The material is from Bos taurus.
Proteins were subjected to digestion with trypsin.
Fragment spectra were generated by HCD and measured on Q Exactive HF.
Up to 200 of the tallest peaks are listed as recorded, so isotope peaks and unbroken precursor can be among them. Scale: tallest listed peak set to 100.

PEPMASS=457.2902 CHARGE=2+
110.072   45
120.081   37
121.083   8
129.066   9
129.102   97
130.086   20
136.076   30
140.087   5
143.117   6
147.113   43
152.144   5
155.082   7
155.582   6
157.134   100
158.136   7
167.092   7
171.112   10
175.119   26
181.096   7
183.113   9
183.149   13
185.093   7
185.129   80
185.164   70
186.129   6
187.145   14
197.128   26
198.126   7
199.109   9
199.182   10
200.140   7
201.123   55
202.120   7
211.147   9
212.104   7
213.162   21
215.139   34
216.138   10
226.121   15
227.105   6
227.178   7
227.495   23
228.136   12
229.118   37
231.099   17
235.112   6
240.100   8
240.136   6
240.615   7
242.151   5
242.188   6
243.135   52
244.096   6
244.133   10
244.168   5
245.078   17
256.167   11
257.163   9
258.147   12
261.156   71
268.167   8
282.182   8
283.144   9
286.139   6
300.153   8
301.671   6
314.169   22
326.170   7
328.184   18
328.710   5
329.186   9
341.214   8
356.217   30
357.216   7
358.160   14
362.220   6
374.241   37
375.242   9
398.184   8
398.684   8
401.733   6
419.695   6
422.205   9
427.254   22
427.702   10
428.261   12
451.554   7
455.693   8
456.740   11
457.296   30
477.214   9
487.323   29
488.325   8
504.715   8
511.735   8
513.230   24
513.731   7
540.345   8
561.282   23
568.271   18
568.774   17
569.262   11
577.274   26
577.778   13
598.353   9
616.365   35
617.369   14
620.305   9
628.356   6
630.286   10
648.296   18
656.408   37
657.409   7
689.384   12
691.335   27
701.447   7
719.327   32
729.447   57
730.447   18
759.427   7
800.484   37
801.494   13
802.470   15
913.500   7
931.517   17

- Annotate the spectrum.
  157.134  a2
129.102  y1-18
185.129  b2
261.156  y2
729.447  y6
147.113  y1
374.241  y3
800.484  y7
616.365  y5
356.217  y6-18^2
487.323  y4
427.254  b4
314.169  internal-ALE
130.086  y1-17
730.447  y6 13C
617.369  y5 13C
801.494  y7 13C
428.261  b4 13C
244.133  y2-17
375.242  y3 13C
598.353  y5-18
540.345  b5
488.325  y4 13C
357.216  y3-17
158.136  a2 13C
244.168  y4^2

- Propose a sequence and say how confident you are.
  LALEIINK, probability 99%

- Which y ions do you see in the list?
  y1, y2, y3, y4, y5, y6 and y7.

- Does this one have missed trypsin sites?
  Zero missed sites.

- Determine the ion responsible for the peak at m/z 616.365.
  Ion: y5. m/z: 616.365. Corresponds to the last 5 residues (EIINK), charge 1+.